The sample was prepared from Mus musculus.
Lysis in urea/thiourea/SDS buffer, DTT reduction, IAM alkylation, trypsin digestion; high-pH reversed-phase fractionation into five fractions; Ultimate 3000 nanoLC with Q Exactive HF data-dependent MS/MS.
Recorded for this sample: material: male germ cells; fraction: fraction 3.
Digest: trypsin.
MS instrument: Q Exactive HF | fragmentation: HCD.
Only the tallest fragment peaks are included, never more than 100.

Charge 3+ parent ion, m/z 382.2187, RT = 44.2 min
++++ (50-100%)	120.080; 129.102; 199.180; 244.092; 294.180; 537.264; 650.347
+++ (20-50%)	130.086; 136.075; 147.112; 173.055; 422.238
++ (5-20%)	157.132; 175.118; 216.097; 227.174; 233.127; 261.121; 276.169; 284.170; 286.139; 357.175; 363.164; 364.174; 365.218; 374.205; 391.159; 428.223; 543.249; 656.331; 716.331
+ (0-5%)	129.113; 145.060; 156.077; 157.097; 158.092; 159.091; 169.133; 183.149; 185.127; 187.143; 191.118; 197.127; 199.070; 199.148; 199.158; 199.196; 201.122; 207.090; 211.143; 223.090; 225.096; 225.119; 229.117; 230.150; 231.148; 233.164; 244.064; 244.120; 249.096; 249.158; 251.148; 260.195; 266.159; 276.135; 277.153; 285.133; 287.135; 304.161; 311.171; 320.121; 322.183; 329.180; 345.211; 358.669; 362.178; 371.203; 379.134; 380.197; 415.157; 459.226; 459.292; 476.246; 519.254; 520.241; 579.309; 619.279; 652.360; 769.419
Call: KAEFIKGSHK
P(correct): 0.99
Modified residues: none
Molecular formula: C52H85N15O14
Monoisotopic mass: 1143.6400 Da
Backbone bonds with an ion: 6 of 9
Observed mass: 1143.634 Da
Assignments:
y1: 147.112
y2: 284.170
y3: 371.203
y4: 428.223
b3: 329.180
b4: 476.246
y1-18: 129.102
y1-17: 130.086
y2-18: 266.159
b3-18: 311.171
b4-17: 459.226
b8-18(2+): 422.238
imm F: 120.080